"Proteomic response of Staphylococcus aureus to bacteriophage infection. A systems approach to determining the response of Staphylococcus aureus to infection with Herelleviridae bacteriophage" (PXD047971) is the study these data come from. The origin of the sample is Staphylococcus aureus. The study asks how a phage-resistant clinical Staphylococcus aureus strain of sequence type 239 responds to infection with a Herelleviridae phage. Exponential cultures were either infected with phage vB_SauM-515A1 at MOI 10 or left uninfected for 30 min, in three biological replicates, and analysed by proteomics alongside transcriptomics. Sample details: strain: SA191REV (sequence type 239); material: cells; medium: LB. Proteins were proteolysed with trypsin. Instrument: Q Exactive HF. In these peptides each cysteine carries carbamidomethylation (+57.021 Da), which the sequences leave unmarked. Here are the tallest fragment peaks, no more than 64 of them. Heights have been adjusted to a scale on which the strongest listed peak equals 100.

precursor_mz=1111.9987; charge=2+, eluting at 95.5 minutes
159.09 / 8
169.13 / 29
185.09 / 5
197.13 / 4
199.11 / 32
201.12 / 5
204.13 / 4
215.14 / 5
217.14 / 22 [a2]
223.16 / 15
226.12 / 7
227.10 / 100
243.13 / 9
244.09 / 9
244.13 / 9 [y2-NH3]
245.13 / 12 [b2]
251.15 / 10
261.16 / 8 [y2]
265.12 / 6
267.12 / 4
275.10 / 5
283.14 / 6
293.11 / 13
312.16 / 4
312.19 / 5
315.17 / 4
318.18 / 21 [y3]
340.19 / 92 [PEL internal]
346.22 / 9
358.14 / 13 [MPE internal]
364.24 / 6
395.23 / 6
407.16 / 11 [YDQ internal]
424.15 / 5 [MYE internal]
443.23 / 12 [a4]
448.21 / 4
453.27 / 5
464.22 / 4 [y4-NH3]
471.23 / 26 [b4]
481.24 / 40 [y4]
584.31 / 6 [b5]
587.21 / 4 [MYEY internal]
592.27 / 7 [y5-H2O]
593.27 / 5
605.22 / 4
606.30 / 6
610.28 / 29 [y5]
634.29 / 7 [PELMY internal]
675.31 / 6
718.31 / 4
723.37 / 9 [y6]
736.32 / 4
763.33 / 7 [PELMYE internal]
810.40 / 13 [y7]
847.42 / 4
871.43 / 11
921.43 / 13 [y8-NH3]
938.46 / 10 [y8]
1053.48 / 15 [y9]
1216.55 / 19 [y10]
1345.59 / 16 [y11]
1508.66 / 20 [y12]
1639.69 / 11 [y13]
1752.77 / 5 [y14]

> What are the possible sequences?
IMPELMYEYDQSIEYGNK, probability 99%

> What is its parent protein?
Ribosome-binding factor A (rbfA, P65966), residues 86 to 103.

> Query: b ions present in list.
b2, b4 and b5.